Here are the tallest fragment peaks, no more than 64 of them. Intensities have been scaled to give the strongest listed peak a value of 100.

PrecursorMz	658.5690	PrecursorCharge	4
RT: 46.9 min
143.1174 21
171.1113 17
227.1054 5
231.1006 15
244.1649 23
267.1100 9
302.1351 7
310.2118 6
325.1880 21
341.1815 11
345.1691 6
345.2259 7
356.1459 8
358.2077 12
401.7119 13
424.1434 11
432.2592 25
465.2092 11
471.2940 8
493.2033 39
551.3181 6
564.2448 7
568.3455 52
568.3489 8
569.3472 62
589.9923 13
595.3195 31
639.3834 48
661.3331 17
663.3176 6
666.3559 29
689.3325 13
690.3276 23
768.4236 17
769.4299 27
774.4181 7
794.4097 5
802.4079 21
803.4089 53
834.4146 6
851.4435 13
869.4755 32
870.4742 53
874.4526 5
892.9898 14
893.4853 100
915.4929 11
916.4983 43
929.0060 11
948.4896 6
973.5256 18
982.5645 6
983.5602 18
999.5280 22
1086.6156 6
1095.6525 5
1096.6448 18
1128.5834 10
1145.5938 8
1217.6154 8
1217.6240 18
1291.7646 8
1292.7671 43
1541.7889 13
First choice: QFFSNWKDKDQTTGPGQAYSIGR, 0.90
Mods: none | Molecular formula: C117H171N33O37 | Precursor error: -1.7 ppm | Backbone bonds with an ion: 7 of 22 | Measured neutral mass: 2630.247 Da | Order not shown by the fragments: Q1-G14, I21-R23
Ions assigned:
y3: 345.2259
y4: 432.2592
y5: 595.3195
y6: 666.3559
y7: 794.4097
y8: 851.4435
y9: 948.4896
y8-NH3: 834.4146
b4-NH3: 493.2033

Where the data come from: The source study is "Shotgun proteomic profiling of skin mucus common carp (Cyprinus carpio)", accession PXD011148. Species of origin: Cyprinus carpio. Sample conditions: material: skin mucus; treatment: non-exposed control; group: non-exposed control. The protease here was trypsin. MS used: TripleTOF 5600.